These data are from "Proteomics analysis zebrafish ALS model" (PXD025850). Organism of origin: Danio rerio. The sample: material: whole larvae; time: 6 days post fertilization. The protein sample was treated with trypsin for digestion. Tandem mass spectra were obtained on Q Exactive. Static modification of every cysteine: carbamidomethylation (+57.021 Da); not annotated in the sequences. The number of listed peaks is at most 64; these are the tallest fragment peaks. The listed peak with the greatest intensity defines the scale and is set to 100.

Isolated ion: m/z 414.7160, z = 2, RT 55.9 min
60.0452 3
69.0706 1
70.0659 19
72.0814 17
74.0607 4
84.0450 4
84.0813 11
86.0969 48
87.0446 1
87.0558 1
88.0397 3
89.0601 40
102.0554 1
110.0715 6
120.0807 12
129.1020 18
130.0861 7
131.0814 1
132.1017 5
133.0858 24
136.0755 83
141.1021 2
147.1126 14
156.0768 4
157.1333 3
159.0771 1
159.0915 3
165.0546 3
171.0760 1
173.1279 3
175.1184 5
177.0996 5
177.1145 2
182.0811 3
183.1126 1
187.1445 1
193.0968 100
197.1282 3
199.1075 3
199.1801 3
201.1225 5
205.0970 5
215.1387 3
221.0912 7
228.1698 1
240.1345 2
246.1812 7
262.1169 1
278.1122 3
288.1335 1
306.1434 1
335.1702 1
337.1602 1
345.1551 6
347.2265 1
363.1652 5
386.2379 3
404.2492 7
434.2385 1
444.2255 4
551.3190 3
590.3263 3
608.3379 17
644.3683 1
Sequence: GYGFGTVK
Assignment confidence: high
Elemental formula: C39H57N9O11; Error: -0.4 ppm; Bond coverage: 6 of 7; Protein match: Non-selective voltage-gated ion channel VDAC3 (vdac3, B0R197); Protein positions: 56-63; Species: Danio rerio; Measured neutral mass: 827.417 Da
Ion assignments:
60.0452 3 "?"
69.0706 1 "?"
70.0659 19 "?"
72.0814 17 "immonium V"
74.0607 4 "immonium T"
84.0450 4 "?"
84.0813 11 "immonium K-NH3"
86.0969 48 "?"
87.0446 1 "?"
87.0558 1 "?"
88.0397 3 "?"
89.0601 40 "?"
102.0554 1 "?"
110.0715 6 "?"
120.0807 12 "immonium F"
129.1020 18 "y(1)-H2O"
130.0861 7 "y(1)-NH3"
131.0814 1 "int GT-CO"
132.1017 5 "?"
133.0858 24 "?"
136.0755 83 "immonium Y"
141.1021 2 "?"
147.1126 14 "y(1)"
156.0768 4 "?"
157.1333 3 "?"
159.0771 1 "int GT"
159.0915 3 "?"
165.0546 3 "?"
171.0760 1 "?"
173.1279 3 "int TV-CO"
175.1184 5 "?"
177.0996 5 "int GF-CO"
177.1145 2 "?"
182.0811 3 "?"
183.1126 1 "int TV-H2O"
187.1445 1 "?"
193.0968 100 "a(2)"
197.1282 3 "?"
199.1075 3 "?"
199.1801 3 "?"
201.1225 5 "int TV"
205.0970 5 "int GF"
215.1387 3 "?"
221.0912 7 "b(2)"
228.1698 1 "y(2)-H2O"
240.1345 2 "?"
246.1812 7 "y(2)"
262.1169 1 "int GFG"
278.1122 3 "b(3)"
288.1335 1 "int FGT-H2O"
306.1434 1 "int FGT"
335.1702 1 "?"
337.1602 1 "?"
345.1551 6 "?"
347.2265 1 "y(3)"
363.1652 5 "int GFGT"
386.2379 3 "y(4)-H2O"
404.2492 7 "y(4)"
434.2385 1 "?"
444.2255 4 "?"
551.3190 3 "y(5)"
590.3263 3 "y(6)-H2O"
608.3379 17 "y(6)"
644.3683 1 "?"